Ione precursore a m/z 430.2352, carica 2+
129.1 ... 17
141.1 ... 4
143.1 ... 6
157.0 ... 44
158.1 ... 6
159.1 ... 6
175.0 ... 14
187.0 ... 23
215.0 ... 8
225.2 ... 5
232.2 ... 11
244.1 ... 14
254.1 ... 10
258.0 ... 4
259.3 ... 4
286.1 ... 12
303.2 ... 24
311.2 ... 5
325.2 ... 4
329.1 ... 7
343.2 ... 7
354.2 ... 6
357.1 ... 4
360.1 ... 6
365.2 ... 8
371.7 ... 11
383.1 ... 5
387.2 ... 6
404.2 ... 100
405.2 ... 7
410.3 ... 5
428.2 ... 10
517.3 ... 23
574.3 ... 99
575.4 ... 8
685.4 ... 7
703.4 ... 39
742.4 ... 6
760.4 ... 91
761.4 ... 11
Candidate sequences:
1. VGEGITAGR - 0.99
Modified residues: none
Chemical formula: C35H62N12O13
Bonds covered: 8 of 8
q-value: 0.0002
Precursor neutral mass: 858.456 Da
Order not fixed by the main ion series: none
Ion assignments:
- y1, 175.0
- y2, 232.2
- y3, 303.2
- y4, 404.2
- y5, 517.3
- y5^2+, 259.3
- y6, 574.3
- y7, 703.4
- y8, 760.4
- b2, 157.0
- b3, 286.1
- b4, 343.2
- y2-NH3, 215.0
- y4-NH3, 387.2
- y8-H2O, 742.4
- y8-H2O^2+, 371.7
- b4-H2O, 325.2
- a2, 129.1
- a5, 428.2
- y4 isotope, 405.2
- y6 isotope, 575.4
- y8 isotope, 761.4

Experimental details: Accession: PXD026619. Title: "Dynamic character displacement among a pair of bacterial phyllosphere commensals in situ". Species listed for the study: Rhizobium sp. Leaf68 and Sphingomonas sp. Leaf257. Digestion protease: trypsin. Spectra were acquired by HCD fragmentation; the instrument was Orbitrap Fusion. Fragments were measured at unit resolution, so match them within 0.5 m/z.